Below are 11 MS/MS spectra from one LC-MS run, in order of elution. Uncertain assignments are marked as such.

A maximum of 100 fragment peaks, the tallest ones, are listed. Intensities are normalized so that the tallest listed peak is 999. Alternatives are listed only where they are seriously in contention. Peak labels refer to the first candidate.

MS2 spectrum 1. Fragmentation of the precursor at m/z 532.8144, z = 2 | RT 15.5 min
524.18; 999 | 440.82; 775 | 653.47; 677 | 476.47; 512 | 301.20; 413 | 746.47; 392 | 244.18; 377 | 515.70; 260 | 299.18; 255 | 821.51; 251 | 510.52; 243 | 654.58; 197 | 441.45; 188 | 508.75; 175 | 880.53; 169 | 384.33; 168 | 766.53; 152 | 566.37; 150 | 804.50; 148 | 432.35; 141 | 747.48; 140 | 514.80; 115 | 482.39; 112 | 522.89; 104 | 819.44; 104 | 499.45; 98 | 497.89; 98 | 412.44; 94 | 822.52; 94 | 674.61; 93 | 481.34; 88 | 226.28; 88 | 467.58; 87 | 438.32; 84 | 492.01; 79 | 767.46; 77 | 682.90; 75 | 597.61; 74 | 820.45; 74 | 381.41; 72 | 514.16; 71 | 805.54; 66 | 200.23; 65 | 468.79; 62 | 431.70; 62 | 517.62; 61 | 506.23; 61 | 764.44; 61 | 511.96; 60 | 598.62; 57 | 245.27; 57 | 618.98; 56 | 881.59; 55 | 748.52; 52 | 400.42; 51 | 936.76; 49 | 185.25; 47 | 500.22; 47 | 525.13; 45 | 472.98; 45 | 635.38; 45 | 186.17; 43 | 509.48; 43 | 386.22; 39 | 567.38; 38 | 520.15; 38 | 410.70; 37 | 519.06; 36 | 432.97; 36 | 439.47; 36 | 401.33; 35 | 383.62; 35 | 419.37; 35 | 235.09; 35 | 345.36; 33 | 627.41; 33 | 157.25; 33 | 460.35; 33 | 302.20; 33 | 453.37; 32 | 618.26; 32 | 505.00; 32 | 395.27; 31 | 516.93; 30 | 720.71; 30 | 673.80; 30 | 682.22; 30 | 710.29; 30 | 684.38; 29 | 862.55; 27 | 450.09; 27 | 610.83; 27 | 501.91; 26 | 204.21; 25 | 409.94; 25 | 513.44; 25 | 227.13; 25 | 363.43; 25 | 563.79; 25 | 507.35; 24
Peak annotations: 157.25 = a2 | 185.25 = b2 | 226.28 = y2-H2O | 244.18 = y2 | 299.18 = b3 | 395.27 = b4-NH3 | 440.82 = y7(2+) | 476.47 = y8(2+) | 481.34 = b5-H2O | 482.39 = b5-NH3 | 499.45 = b5 | 524.18 = parent-H2O(2+) | 566.37 = y4 | 567.38 = y4 isotope | 635.38 = y5-H2O | 653.47 = y5 | 654.58 = y5 isotope | 684.38 = b6 | 766.53 = y6 | 767.46 = y6 isotope | 804.50 = b7-NH3 | 805.54 = b7-NH3 isotope | 821.51 = b7 | 822.52 = b7 isotope | 862.55 = y7-H2O | 880.53 = y7 | 881.59 = y7 isotope
Putative peptide: LANLSK[Carbamidomethyl]HPK
Probability correct: 40%
Other contenders: LANLSKH[Carbamidomethyl]PK [30%]; LANLSKHPK[Carbamidomethyl] [5%]

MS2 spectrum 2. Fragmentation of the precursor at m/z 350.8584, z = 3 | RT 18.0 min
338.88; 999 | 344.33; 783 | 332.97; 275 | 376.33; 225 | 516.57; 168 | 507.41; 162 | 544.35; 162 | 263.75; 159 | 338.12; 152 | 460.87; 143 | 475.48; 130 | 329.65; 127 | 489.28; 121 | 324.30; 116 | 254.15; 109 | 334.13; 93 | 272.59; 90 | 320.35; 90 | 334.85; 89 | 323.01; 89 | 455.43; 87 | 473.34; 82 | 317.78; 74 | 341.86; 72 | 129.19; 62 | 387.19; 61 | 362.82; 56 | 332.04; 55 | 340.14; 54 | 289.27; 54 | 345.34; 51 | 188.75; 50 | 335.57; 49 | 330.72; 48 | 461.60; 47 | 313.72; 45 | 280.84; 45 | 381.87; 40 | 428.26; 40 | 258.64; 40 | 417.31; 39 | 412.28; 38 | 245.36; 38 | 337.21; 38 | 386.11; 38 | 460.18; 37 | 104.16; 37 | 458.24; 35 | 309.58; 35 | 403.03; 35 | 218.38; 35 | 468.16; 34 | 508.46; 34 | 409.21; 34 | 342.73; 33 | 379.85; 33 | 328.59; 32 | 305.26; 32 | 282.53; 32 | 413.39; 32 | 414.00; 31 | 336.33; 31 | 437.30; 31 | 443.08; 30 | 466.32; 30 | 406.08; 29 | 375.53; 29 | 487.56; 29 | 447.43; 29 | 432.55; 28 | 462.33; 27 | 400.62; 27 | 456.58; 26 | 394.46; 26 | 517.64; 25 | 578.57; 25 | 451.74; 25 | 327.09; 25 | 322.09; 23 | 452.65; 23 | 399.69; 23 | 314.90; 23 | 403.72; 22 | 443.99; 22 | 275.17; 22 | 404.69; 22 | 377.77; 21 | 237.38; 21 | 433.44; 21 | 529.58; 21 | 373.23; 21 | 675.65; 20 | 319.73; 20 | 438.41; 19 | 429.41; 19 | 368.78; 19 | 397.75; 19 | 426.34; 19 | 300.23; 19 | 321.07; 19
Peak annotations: 104.16 = imm(M) | 254.15 = y5(2+) | 263.75 = b5-H2O(2+) | 272.59 = b5(2+) | 289.27 = y3 | 324.30 = y7-H2O(2+) | 338.12 = b6(2+) | 376.33 = y4 | 455.43 = b4-H2O | 456.58 = b4-H2O isotope | 473.34 = b4 | 507.41 = y5 | 508.46 = y5 isotope | 544.35 = b5
Putative peptide: [Carbamidomethyl]-KLSSAMSAAK
Probability correct: 30%
Other contenders: K[Carbamidomethyl]LSSAMSAAK [30%]

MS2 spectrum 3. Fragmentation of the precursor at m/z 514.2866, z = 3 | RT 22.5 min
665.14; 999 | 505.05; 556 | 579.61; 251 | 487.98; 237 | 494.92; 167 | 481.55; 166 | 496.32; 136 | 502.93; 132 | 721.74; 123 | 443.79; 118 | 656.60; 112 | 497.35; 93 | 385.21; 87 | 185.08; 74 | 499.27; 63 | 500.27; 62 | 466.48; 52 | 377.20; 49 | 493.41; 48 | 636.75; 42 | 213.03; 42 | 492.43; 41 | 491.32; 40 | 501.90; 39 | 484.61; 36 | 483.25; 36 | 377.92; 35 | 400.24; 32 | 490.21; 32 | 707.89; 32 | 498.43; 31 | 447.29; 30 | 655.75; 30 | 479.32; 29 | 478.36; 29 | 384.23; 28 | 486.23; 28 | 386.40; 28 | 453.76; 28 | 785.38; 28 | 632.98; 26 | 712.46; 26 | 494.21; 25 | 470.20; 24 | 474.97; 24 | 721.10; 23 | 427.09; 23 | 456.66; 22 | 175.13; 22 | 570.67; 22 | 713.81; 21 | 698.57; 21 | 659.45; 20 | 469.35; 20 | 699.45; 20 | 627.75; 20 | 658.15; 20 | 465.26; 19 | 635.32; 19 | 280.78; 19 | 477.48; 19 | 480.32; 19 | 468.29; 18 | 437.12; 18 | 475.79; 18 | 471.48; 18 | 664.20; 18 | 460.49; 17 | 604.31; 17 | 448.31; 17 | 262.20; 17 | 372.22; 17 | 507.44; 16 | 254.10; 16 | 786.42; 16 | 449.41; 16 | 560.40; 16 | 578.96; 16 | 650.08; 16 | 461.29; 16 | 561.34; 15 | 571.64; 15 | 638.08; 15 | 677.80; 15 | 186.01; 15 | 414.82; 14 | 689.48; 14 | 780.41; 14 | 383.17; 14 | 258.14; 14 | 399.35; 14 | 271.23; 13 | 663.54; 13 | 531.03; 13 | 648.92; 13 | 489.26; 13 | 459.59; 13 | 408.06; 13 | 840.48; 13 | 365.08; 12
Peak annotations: -
Putative peptide: unknown

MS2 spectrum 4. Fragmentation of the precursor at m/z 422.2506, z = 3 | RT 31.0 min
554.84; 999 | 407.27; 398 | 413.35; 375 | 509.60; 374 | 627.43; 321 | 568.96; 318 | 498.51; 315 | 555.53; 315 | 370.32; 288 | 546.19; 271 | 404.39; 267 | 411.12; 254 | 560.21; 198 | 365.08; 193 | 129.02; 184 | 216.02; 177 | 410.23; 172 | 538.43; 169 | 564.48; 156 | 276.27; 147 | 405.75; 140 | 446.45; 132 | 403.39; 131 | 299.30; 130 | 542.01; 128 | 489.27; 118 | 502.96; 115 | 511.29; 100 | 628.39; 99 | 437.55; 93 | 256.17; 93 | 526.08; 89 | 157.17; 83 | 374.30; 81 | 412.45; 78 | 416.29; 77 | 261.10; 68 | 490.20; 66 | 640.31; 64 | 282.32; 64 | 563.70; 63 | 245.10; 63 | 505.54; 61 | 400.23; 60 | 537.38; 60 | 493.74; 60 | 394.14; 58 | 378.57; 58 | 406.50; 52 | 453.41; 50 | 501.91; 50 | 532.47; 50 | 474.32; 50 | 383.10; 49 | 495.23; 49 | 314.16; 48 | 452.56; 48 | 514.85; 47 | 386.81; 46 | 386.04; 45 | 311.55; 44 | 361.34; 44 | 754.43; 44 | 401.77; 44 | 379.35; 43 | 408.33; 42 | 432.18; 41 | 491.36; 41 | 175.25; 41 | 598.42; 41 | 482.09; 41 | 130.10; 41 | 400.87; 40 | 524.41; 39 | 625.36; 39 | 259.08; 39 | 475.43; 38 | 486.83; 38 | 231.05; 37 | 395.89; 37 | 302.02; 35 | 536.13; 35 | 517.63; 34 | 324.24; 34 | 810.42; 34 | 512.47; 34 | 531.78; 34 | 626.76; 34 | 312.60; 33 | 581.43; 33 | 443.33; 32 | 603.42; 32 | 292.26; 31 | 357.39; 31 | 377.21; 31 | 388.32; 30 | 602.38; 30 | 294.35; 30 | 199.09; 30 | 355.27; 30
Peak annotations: 129.02 = a2 or y1-H2O | 157.17 = b2 | 256.17 = y4(2+) | 261.10 = y2 | 370.32 = y6(2+) or y9(3+) | 374.30 = y3 | 403.39 = y10(3+) | 405.75 = y7(2+) | 446.45 = b8(2+) | 498.51 = y8(2+) | 502.96 = b9(2+) | 511.29 = y4 | 512.47 = y4 isotope | 554.84 = y9(2+) | 560.21 = b10(2+) | 625.36 = b6 | 640.31 = y5 | 754.43 = b7 | 810.42 = y7
Putative peptide: GVLK[Carbamidomethyl]AVEHINK
Probability correct: 90%
Other contenders: none
Formula: C56H97N17O16
Taxon: Mus musculus

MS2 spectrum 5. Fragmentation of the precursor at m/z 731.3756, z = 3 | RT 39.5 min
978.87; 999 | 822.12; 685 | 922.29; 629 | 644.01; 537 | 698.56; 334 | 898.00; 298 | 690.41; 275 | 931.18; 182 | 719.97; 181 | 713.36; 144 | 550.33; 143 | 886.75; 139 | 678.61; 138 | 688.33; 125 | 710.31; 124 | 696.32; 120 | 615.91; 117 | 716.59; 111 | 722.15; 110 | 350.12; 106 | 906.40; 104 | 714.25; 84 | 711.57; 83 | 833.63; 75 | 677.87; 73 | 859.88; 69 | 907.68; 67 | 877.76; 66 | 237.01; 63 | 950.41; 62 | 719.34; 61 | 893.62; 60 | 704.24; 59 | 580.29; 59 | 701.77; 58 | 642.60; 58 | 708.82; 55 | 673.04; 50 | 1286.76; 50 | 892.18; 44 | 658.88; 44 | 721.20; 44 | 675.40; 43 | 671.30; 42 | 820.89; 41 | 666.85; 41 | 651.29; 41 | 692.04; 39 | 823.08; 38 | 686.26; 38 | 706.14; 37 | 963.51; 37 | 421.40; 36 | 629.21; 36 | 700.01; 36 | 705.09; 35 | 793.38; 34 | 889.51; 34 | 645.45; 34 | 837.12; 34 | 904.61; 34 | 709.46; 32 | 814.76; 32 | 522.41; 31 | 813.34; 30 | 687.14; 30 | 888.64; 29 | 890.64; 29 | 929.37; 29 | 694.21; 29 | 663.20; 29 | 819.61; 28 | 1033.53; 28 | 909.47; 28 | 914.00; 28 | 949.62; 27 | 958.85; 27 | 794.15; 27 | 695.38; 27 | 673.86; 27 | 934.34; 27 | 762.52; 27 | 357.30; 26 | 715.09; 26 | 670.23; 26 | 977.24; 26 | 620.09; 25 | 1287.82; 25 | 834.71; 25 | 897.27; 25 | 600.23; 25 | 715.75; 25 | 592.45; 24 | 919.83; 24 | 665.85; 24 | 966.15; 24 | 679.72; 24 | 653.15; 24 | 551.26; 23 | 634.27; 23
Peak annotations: 237.01 = b2 | 350.12 = b3 | 550.33 = b5 | 551.26 = b5 isotope | 644.01 = y10(2+) | 698.56 = y18(3+) | 822.12 = y14(2+) | 886.75 = y15(2+) | 906.40 = b9 | 922.29 = y16(2+) | 978.87 = y17(2+) | 1286.76 = y10 | 1287.82 = y10 isotope
Putative peptide: VHLAEPSGDPAKEC[Carbamidomethyl]K[Carbamidomethyl]EIVR
Probability correct: 20%
Other contenders: VHLAEPSGDPAKEC[Carbamidomethyl]KE[Carbamidomethyl]IVR [15%]

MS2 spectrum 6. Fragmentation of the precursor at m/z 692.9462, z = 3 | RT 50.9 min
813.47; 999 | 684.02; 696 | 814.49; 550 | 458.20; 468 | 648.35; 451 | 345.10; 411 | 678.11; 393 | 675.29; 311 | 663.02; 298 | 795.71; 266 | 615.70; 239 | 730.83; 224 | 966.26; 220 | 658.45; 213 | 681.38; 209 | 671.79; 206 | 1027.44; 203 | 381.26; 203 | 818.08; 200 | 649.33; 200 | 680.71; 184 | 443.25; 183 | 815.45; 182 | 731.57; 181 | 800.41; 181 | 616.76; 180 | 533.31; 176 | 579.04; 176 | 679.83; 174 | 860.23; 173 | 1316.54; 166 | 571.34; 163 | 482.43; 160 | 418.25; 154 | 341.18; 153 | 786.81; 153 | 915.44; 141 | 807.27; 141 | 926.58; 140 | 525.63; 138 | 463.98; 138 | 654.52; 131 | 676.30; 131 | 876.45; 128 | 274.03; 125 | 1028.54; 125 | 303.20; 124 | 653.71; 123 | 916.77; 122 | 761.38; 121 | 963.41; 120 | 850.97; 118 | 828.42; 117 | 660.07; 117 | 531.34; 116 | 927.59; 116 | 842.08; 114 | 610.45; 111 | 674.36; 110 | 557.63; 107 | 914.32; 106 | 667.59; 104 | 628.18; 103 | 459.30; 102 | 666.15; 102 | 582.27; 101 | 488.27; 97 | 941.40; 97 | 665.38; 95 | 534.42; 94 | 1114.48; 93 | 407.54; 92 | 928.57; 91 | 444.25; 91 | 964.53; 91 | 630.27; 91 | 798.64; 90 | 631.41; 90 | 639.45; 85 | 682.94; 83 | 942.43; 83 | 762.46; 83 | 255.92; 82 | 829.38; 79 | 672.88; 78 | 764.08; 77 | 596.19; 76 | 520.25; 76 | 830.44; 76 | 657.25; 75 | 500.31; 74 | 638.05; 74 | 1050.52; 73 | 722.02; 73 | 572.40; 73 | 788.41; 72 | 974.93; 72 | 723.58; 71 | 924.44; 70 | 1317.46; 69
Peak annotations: 303.20 = y2 | 341.18 = b3-H2O | 418.25 = y3 | 482.43 = y8(2+) | 488.27 = b4 | 533.31 = y4 | 557.63 = b9(2+) | 582.27 = y10(2+) | 630.27 = y5-H2O | 648.35 = y5 | 649.33 = y5 isotope | 722.02 = y12-H2O(2+) | 730.83 = y12(2+) | 761.38 = y6 | 795.71 = y13(2+) | 860.23 = y14(2+) | 876.45 = y7 | 914.32 = b7 | 915.44 = y15(2+) | 963.41 = y8 | 964.53 = y8 isotope | 1027.44 = b8 | 1028.54 = b8 isotope | 1050.52 = y9 | 1114.48 = b9 | 1316.54 = b11 | 1317.46 = b11 isotope
Putative peptide: C[Carbamidomethyl]SQ[Ammonia-loss]EEHC[Carbamidomethyl]LSSDLDDDRK
Probability correct: 75%
Other contenders: none

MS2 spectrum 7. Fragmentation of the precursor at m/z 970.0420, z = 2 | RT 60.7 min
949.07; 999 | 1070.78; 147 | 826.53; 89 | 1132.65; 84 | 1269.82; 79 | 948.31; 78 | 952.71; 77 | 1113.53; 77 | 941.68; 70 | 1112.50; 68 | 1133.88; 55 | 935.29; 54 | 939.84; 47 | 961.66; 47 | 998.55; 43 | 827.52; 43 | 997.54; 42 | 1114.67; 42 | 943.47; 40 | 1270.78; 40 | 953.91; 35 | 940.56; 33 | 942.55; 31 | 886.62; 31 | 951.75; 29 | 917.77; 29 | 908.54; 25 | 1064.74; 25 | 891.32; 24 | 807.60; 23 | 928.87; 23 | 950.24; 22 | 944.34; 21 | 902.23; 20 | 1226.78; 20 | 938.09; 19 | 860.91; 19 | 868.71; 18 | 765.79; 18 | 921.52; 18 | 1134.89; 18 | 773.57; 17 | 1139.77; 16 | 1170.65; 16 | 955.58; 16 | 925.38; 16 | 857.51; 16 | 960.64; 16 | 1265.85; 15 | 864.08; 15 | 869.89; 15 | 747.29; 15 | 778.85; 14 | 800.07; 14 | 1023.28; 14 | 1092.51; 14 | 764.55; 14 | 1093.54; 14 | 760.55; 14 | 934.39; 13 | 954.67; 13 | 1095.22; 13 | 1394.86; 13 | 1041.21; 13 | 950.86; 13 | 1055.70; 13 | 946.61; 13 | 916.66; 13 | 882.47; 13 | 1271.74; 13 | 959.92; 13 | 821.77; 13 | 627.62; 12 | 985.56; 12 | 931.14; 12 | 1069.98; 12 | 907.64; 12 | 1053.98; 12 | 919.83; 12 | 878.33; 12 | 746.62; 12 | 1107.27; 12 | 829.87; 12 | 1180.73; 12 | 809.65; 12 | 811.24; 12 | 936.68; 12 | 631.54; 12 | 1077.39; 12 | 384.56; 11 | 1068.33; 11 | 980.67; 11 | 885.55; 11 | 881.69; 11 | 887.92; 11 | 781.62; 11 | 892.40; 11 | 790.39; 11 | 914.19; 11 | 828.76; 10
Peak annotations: 807.60 = b7 | 886.62 = b8-H2O | 1132.65 = y9 | 1269.82 = y10 | 1270.78 = y10 isotope
Putative peptide: [Carbamyl]-LANLSKHPKFEEILTR
Probability correct: 20%
Other contenders: LANLSK[Carbamyl]HPKFEEILTR [15%]

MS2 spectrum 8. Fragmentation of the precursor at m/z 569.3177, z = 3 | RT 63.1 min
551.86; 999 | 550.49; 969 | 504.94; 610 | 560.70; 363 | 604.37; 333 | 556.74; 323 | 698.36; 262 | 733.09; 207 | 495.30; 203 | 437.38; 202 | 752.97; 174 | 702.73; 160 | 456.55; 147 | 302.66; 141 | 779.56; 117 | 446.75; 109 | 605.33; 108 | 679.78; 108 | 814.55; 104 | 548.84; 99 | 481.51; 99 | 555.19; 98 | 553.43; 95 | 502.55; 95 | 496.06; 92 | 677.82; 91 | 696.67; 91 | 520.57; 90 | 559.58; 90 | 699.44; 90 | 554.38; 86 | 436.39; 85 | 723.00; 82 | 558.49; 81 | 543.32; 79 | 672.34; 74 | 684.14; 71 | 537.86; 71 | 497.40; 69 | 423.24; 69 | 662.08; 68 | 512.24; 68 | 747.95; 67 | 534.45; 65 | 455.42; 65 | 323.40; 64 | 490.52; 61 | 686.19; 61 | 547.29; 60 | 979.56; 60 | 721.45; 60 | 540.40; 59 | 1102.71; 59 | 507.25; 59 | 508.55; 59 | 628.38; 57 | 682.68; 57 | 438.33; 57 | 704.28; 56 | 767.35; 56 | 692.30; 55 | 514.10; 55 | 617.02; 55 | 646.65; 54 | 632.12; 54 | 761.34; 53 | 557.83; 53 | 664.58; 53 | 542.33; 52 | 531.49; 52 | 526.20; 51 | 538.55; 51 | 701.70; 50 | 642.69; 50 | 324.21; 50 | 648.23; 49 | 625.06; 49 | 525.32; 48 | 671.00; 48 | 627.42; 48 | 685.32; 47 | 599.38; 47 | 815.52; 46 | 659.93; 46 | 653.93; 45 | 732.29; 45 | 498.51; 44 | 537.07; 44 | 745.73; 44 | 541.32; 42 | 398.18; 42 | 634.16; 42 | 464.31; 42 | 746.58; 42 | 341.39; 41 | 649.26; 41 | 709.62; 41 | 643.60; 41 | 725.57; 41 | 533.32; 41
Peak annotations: 302.66 = y5(2+) | 446.75 = b8(2+) | 456.55 = y8(2+) | 495.30 = b9(2+) | 504.94 = y9(2+) | 507.25 = y4 | 550.49 = y14(3+) | 551.86 = b10(2+) | 599.38 = b5 | 604.37 = y5 | 605.33 = y5 isotope | 698.36 = b6 | 814.55 = y7 | 815.52 = y7 isotope | 1102.71 = b10
Putative peptide: GQDIK[Carbamidomethyl]VPPPLPQFGR
Probability correct: 40%
Other contenders: [Carbamidomethyl]-GQDIKVPPPLPQFGR [20%]; GQD[Carbamidomethyl]IKVPPPLPQFGR [10%]

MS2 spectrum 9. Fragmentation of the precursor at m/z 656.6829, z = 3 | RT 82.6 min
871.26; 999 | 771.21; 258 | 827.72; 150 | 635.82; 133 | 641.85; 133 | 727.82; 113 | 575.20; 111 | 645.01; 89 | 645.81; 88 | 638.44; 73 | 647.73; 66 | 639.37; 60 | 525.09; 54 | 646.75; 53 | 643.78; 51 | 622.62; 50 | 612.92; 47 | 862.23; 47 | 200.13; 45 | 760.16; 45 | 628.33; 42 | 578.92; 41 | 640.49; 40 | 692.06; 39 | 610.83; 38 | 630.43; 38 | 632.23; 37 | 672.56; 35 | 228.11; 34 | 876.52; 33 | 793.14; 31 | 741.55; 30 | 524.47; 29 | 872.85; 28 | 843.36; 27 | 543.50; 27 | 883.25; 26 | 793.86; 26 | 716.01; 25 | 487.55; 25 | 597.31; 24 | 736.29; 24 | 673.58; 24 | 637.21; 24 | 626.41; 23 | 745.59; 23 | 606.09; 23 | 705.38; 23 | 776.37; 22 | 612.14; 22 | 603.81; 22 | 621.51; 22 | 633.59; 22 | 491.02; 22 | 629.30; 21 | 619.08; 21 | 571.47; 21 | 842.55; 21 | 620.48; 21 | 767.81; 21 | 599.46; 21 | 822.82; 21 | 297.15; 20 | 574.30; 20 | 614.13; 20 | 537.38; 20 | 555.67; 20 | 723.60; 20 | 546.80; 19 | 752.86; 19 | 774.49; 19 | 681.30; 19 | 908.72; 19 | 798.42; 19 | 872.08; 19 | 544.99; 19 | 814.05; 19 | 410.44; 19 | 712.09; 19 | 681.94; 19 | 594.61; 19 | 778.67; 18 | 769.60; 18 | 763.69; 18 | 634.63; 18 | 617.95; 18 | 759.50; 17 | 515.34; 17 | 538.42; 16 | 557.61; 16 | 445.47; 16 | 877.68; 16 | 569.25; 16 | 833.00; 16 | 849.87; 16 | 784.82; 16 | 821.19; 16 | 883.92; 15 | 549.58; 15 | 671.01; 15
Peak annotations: 228.11 = b2 | 575.20 = y15-H2O(3+) | 597.31 = y5 | 635.82 = y10(2+) | 727.82 = y12(2+) | 771.21 = y13(2+) | 827.72 = y14(2+) | 871.26 = y15(2+)
Putative peptide: [Carbamidomethyl]-GLSLSALQDLC[Carbamidomethyl]RELHAK
Probability correct: 35%
Other contenders: none

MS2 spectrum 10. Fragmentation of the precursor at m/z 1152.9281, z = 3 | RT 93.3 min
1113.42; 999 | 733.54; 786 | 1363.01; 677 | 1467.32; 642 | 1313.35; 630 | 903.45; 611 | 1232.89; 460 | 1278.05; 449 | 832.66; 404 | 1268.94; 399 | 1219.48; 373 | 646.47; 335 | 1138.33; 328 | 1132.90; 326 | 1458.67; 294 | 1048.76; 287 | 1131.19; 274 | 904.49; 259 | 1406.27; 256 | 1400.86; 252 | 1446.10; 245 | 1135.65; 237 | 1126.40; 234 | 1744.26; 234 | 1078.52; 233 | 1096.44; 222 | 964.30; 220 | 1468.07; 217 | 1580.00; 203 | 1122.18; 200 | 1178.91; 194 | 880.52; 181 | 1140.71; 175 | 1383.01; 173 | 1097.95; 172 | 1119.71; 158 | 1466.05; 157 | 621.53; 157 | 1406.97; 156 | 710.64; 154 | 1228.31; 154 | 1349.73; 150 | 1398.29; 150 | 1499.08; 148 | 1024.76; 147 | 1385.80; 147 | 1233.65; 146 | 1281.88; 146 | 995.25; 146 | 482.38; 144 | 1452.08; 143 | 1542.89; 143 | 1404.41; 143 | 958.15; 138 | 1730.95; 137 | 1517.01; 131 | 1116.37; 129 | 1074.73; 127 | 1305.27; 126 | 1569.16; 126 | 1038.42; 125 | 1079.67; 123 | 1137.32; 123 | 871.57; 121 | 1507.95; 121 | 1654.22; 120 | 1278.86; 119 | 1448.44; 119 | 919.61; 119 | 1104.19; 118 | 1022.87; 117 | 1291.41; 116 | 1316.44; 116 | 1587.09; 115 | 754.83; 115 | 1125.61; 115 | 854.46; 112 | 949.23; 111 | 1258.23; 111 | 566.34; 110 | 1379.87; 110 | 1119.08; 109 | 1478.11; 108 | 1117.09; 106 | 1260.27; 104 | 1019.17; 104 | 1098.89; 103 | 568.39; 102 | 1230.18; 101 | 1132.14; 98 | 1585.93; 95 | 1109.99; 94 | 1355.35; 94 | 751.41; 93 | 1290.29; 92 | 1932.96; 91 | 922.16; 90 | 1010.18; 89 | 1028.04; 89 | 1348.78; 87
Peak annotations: 646.47 = y5 | 733.54 = y6 | 832.66 = y7 | 903.45 = y8 | 904.49 = y8 isotope | 958.15 = y18(2+) | 1022.87 = b9 | 1038.42 = y19(2+) | 1113.42 = b21(2+) | 1178.91 = b11 | 1219.48 = b23-H2O(2+) | 1228.31 = b23(2+) | 1232.89 = y11 | 1268.94 = b24-H2O(2+) | 1278.05 = b24(2+) | 1313.35 = b25(2+) | 1363.01 = b26(2+) | 1383.01 = b13 | 1406.27 = b27(2+) | 1446.10 = y13 or b28-H2O(2+) | 1517.01 = y14 | 1542.89 = b14
Putative peptide: LKPPFPAD[Carbamidomethyl]VGVFGC[Carbamidomethyl]PTTVANVETVAVSPTIC[Carbamidomethyl]R
Probability correct: 20%
Other contenders: [Carbamidomethyl]-LKPPFPADVGVFGC[Carbamidomethyl]PTTVANVETVAVSPTIC[Carbamidomethyl]R [15%]; LK[Carbamidomethyl]PPFPADVGVFGC[Carbamidomethyl]PTTVANVETVAVSPTIC[Carbamidomethyl]R [5%]

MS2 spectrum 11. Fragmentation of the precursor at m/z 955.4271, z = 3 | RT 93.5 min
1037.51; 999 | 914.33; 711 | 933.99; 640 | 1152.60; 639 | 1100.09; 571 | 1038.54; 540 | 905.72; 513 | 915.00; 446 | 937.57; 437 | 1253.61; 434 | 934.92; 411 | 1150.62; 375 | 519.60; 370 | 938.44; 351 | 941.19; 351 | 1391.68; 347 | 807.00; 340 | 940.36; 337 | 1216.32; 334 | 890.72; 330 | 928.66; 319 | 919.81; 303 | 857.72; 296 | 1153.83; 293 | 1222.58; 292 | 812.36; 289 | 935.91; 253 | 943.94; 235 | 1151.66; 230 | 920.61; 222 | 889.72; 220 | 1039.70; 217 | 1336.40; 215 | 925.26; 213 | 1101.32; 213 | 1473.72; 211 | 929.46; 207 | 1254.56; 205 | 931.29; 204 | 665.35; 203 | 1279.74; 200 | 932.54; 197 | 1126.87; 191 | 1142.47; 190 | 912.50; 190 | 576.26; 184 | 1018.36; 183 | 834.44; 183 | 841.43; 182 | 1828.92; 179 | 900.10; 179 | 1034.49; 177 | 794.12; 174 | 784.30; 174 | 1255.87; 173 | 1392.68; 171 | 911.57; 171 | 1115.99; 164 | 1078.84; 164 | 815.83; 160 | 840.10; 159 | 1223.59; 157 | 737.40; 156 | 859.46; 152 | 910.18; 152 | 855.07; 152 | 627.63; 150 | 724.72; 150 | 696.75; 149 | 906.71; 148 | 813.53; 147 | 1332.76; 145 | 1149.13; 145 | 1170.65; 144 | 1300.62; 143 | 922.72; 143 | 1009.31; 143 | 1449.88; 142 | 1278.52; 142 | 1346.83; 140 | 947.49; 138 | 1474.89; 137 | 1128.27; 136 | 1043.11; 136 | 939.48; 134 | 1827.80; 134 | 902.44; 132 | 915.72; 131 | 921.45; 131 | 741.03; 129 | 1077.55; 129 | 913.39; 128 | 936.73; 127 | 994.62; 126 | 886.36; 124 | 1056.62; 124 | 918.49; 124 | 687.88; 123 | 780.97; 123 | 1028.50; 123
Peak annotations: 665.35 = y5 | 737.40 = y12(2+) | 794.12 = y13(2+) | 812.36 = y6 | 813.53 = y6 isotope | 859.46 = y14(2+) | 914.33 = b15(2+) | 940.36 = y7 | 1037.51 = y8 | 1038.54 = y8 isotope | 1152.60 = y9 | 1253.61 = y10 | 1254.56 = y10 isotope | 1278.52 = b10 | 1391.68 = b11 | 1392.68 = b11 isotope | 1473.72 = y12 | 1474.89 = y12 isotope | 1827.80 = b15 | 1828.92 = b15 isotope
Putative peptide: LDW[Dioxidation]SHNFTNMLGYTDPQFTELM[Oxidation]R
Probability correct: 70%
Other contenders: LDWSHNFTNM[Dioxidation]LGYTDPQFTELM[Oxidation]R [15%]

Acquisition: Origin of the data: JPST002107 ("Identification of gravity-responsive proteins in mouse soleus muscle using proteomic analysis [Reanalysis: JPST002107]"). Organism of origin: Mus musculus. Experimental condition: strain: C57BL/6J; material: soleus muscle; treatment: hypergravity. Digestion: trypsin. Instrument = LTQ Orbitrap Elite. MS2 resolution: low (0.5 m/z tolerance).